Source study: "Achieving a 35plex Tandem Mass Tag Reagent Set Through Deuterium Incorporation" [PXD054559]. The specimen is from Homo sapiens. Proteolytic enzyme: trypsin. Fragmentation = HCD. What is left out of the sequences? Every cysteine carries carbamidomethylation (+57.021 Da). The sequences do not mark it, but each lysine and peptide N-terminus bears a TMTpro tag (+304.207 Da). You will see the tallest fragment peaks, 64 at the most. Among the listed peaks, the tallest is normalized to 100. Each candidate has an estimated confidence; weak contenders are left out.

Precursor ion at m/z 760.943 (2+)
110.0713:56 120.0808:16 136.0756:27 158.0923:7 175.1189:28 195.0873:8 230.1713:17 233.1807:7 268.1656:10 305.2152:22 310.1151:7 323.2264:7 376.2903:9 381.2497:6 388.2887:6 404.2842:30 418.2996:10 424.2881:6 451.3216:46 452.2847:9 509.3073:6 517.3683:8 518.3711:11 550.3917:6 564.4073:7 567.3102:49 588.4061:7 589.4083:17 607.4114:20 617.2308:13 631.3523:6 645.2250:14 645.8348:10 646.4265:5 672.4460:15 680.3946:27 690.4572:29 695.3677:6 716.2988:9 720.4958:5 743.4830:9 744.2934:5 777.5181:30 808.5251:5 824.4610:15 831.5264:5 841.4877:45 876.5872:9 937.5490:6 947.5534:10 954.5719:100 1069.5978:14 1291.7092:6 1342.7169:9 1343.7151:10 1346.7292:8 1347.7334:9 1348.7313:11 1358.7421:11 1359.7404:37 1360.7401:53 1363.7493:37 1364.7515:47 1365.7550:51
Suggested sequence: FDIPLGLQGTR
Reliability: 99%
Modifications: only the fixed ones | Monoisotopic mass: 1519.8683 Da | Intensity explained: 33% | Bond coverage: 6 of 10 | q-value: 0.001 | Protein match: Pre-mRNA cleavage complex 2 protein Pcf11 (PCF11, O94913) | Species: Homo sapiens | Measured neutral mass: 1519.871 Da
Assignments: F immonium (120.0808), y1-17 (158.0923), y1 (175.1189), internal PLG (268.1656), whole tag (305.2152), internal IPLG (381.2497), a1 (424.2881), b1 (452.2847), internal PLGLQ (509.3073), b2 (567.3102), y6 (631.3523), b3 (680.3946), y8-17 (824.4610), y8 (841.4877), y9-17 (937.5490), b6 (947.5534), y9 (954.5719), y10 (1069.5978)